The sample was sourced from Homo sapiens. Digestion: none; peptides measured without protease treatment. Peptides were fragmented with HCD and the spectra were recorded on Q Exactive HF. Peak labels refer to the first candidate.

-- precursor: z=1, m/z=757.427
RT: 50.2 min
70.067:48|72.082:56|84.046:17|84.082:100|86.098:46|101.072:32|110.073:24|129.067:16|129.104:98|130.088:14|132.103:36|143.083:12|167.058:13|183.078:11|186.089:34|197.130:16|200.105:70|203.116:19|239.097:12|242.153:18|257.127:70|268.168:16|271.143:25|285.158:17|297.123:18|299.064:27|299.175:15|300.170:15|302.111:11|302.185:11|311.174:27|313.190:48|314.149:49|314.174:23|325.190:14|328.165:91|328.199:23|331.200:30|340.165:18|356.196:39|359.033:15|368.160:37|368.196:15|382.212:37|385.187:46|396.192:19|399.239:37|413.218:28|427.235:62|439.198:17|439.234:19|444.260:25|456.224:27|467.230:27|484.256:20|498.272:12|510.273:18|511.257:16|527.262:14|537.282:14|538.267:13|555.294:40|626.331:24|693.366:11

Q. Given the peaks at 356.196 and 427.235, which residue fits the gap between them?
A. A residue mass of 71.037, that of alanine (A), matches the observed gap of 71.039.

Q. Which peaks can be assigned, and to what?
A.
328.165 internal-GAQA
257.127 internal-GAQ
427.235 b6
72.082 imm V
314.149 internal-GGAQ
313.190 y3-H2O
86.098 imm L/I
555.294 b7
356.196 b5
399.239 a6
132.103 y1
186.089 internal-GGA
101.072 imm Q
331.200 y3
271.143 internal-AQA
626.331 b8
328.199 a5
242.153 b3
84.046 imm Q-NH3
285.158 internal-AVGG
299.175 b4
537.282 b7-H2O
538.267 b7-NH3
143.083 b2

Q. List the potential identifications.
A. AAVGGAQAL (prob. 0.99)